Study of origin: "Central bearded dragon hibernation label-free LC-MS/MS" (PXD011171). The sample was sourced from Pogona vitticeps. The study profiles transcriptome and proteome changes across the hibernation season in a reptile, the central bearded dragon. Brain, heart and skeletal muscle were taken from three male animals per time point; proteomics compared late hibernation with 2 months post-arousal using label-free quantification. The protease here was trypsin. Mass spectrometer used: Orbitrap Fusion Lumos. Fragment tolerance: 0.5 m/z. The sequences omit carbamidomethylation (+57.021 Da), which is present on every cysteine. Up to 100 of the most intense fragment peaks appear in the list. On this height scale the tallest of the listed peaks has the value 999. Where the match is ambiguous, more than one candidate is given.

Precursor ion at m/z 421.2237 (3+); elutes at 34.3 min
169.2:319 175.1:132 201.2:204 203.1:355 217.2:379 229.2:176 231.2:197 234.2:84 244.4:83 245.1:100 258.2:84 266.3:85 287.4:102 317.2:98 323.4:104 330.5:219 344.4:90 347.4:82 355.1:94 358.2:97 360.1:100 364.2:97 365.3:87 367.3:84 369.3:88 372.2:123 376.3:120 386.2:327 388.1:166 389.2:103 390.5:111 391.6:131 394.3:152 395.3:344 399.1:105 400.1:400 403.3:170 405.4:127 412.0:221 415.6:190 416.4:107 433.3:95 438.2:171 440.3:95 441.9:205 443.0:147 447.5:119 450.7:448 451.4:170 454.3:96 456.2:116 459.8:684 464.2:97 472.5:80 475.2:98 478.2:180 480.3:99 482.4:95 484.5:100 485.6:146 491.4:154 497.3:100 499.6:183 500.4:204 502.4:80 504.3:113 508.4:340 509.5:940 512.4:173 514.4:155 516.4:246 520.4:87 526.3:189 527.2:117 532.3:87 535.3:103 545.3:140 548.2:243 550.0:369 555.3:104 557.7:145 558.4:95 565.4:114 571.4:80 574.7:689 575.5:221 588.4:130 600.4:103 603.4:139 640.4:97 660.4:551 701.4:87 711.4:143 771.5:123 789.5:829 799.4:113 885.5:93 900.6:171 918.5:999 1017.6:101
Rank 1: IMVEEGSKNVR
How sure: secure, 99%
Mods: none | Elemental formula: C52H92N16O18S | Bond coverage: 9 of 10 | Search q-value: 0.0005 | Source protein: Dihydrolipoamide acetyltransferase component of pyruvate dehydrogenase complex (PDHX, A0A6J0SUB9) | Protein's organism: Pogona vitticeps
Annotation: 175.1 (y1); 388.1 (y3); 516.4 (y4); 603.4 (y5); 660.4 (y6); 789.5 (y7); 395.3 (y7^2+); 918.5 (y8); 459.8 (y8^2+); 1017.6 (y9); 509.5 (y9^2+); 574.7 (y10^2+); 245.1 (b2); 217.2 (a2)